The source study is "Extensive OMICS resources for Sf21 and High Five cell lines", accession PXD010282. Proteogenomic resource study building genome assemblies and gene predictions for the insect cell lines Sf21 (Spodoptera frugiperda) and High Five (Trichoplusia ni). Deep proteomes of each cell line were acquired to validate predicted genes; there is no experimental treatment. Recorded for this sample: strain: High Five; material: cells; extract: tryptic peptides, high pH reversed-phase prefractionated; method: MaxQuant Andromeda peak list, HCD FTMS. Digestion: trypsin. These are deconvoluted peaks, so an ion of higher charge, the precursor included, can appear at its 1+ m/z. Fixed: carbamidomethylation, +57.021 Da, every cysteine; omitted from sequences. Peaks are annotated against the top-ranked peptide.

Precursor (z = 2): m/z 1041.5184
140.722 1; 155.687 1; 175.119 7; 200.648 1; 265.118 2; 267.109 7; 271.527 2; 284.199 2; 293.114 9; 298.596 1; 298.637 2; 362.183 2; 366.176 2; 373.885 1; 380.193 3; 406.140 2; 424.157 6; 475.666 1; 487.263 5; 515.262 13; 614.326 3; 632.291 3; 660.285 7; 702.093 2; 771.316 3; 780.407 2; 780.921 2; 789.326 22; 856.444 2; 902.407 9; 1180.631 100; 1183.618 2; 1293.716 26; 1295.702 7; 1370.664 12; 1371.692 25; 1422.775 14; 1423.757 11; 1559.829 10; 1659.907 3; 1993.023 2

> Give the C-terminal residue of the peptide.
Arginine (R)

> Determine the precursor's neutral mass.
Multiplying (m/z − 1.00728) by 2 gives a neutral mass of 2081.022 Da.

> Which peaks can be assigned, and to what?
175.12 -> y1 +R, 515.26 -> y4 +PQD, 614.33 -> y5 +V, 856.44 -> y7 +LE, 1180.63 -> y10 +PQV, 1293.72 -> y11 +L, 1422.78 -> y12 +E, 1559.83 -> y13 +H, 780.41 -> y13^2, 293.11 -> b2 +EY, 424.16 -> b3 +M, 660.29 -> b5 +VH, 789.33 -> b6 +E, 902.41 -> b7 +L, 406.14 -> b3-H2O, 771.32 -> b6-H2O, 265.12 -> a2, 632.29 -> a5, 267.11 -> int(HE), 362.18 -> int(HEL-H2O), 366.18 -> int(VHE), 380.19 -> int(HEL)

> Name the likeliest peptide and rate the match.
EYMVHELPQVLEVPQDR
Chance of being right: 99%